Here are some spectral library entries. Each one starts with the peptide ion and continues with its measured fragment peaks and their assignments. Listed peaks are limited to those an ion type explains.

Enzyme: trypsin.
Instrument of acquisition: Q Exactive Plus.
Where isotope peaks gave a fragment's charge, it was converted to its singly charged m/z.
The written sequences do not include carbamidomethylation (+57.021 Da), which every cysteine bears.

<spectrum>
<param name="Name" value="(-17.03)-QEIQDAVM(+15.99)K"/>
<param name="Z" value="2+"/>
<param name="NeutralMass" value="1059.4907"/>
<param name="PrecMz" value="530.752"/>
<masses>84.05 84.08 86.10 101.07 102.06 112.04 129.10 130.09 147.11 213.09 241.08 242.15 286.14 294.15 326.17 354.17 464.25 515.28 579.28 707.33</masses>
<heights>11 10 100 8 3 1 11 3 13 1 3 2 1 6 1 2 1 3 6 2</heights>
<annotation>"a1" "imm. K-NH3" "imm. L/I" "imm. Q" "imm. E" "b1" "y1-H2O" "y1-NH3" "y1" "a2" "b2" "int. IQ" "int. DAV" "y2" "a3" "b3" "y4" "y5-CH4SO" "y5" "y6"</annotation>
</spectrum>
Estimated probability: 99%